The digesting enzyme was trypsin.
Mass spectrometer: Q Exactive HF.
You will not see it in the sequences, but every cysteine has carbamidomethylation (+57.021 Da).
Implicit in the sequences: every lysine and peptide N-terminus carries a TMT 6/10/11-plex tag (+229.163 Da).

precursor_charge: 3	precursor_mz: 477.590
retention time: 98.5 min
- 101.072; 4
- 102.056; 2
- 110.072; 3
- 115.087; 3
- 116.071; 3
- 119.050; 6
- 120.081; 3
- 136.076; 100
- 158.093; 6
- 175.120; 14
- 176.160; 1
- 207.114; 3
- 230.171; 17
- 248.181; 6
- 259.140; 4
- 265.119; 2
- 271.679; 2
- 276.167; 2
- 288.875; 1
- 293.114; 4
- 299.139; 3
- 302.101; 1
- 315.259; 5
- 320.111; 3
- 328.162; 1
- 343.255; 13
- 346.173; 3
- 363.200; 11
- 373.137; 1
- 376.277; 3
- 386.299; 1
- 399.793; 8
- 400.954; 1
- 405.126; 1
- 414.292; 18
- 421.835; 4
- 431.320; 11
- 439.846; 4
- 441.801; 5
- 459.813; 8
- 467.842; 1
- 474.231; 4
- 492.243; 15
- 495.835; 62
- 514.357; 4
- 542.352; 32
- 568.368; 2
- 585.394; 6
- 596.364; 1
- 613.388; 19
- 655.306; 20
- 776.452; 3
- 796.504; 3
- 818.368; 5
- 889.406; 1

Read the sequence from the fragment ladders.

The neutral mass of the precursor (m/z 477.590, 3+) is 1429.748 Da.

y-ion series, C-terminus onward, starting at 19.018 (water plus a proton):
y1 175.120: +156.102 = R
y2 276.167: +101.047 = T
y3 363.200: +87.033 = S
y4 492.243: +129.043 = E
y5 655.306: +163.063 = Y
y6 818.368: +163.062 = Y
y7 889.406: +71.038 = A
Delta (MH+ - last y): 541.35 = a mass that would fit R + R, after taking off the terminal +229.16

b fragments, read from the N-terminus, starting with one proton (1.007):
b1 343.255: +342.248 = L/I with the terminal +229.16
b2 414.292: +71.037 = A
b3 542.352: +128.060 = Q
b4 613.388: +71.036 = A
b5 776.452: +163.064 = Y

Result: LAQAYYESTR, 1429.740 Da (calculated). Note that the steps do not separate L from I.

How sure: 0.99
Identified fragments: {"Q immonium": 101.072, "E immonium": 102.056, "Y immonium": 136.076, "y1-NH3": 158.093, "y1": 175.120, "tag ion": 230.171, "y2-NH3": 259.140, "int. YE-CO": 265.119, "y2": 276.167, "int. YE": 293.114, "a1": 315.259, "b1": 343.255, "y3-NH3": 346.173, "y3": 363.200, "a2": 386.299, "b2": 414.292, "y4-H2O": 474.231, "y4": 492.243, "a3": 514.357, "b3": 542.352, "a4": 585.394, "b4-NH3": 596.364, "b4": 613.388, "y5": 655.306, "b5": 776.452, "y6": 818.368, "y7": 889.406}